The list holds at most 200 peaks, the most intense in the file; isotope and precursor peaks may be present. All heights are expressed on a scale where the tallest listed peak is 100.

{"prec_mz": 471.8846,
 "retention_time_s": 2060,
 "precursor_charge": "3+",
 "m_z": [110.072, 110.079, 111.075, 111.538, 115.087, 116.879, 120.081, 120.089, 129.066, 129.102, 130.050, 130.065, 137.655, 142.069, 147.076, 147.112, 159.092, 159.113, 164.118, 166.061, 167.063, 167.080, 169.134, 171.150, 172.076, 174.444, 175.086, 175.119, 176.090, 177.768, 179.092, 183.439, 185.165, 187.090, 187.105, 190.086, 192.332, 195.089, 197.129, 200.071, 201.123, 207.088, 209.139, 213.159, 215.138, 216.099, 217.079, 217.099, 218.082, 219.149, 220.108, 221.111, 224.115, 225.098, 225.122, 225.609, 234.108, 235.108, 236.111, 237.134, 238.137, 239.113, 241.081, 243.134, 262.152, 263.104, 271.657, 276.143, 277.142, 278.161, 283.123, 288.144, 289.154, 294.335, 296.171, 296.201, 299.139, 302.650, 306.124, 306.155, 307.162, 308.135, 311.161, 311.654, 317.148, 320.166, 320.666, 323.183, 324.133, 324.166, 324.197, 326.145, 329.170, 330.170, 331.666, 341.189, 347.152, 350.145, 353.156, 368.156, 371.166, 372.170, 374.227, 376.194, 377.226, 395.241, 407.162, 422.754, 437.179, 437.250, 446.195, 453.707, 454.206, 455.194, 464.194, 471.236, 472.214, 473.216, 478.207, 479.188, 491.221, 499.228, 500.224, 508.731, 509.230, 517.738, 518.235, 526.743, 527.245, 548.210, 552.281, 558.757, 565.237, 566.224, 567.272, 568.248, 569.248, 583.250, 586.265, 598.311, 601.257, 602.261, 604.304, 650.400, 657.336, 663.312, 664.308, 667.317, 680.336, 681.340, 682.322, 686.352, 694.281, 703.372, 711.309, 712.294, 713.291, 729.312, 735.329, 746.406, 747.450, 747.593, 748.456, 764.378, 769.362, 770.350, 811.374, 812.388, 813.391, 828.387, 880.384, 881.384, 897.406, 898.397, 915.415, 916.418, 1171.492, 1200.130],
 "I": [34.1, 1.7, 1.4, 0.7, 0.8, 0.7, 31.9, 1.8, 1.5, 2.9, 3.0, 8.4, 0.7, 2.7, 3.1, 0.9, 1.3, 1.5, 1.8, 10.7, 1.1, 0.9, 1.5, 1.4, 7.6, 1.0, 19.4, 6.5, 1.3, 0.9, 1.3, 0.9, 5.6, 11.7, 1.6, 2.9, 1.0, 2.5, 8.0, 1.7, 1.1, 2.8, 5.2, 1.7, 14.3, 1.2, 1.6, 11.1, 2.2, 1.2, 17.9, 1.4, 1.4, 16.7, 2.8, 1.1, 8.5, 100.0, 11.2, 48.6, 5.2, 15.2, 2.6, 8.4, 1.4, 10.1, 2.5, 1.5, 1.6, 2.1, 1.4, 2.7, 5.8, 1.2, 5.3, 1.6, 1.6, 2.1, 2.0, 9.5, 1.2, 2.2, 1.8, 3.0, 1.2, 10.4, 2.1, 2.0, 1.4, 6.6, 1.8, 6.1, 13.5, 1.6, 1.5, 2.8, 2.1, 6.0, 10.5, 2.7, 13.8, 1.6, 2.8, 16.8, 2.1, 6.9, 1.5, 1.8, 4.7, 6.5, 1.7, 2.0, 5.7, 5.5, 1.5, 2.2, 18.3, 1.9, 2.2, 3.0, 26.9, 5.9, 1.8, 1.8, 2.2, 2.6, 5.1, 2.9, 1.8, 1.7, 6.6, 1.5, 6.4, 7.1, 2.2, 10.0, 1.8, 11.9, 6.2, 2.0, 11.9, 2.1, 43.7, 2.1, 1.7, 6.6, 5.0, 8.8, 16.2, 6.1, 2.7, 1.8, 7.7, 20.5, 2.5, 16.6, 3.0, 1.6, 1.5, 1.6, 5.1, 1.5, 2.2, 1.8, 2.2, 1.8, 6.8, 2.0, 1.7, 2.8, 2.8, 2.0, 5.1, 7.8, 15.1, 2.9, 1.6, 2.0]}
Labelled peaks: 110.072 Imm-H, 111.075 Imm-H M+1, 120.081 Imm-F, 129.066 y1-18, 130.050 y1-17, 147.076 y1, 216.099 y2-18, 217.079 y2-17, 234.108 y2, 235.108 a2, 236.111 a2 M+1, 263.104 b2, 306.155 internal VHS-18, 308.135 internal THS-18, 324.166 internal VHS, 326.145 internal THS, 350.145 internal ETH-18, 353.156 y3-18, 368.156 internal ETH, 371.166 y3, 372.170 y3 M+1, 454.206 y4-18, 455.194 y4-17, 471.236 a4, 499.228 b4, 517.738 y9-18(2+), 518.235 y9-17(2+), 526.743 y9(2+), 527.245 y9(2+) M+1, 567.272 y10-18(2+), 568.248 b5-18, 569.248 b5-18 M+1, 583.250 y5-18, 586.265 b5, 601.257 y5, 602.261 y5 M+1, 667.317 b6-18, 711.309 y6-18, 712.294 y6-17, 713.291 y6-17 M+1, 729.312 y6, 828.387 y7, 897.406 y8-18, 898.397 y8-17, 915.415 y8, 916.418 y8 M+1
Assignment: DFVHSVQETHSQ
Estimated probability: 99%
Molecular formula: C60H88N18O22
Monoisotopic mass: 1412.6321 Da
Precursor mass error: -0.1 ppm
Species: Homo sapiens
Residues the ladder does not order: D1-F2, E8-T9

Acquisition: The sample was prepared from Homo sapiens. The technique used to fragment the peptides was HCD.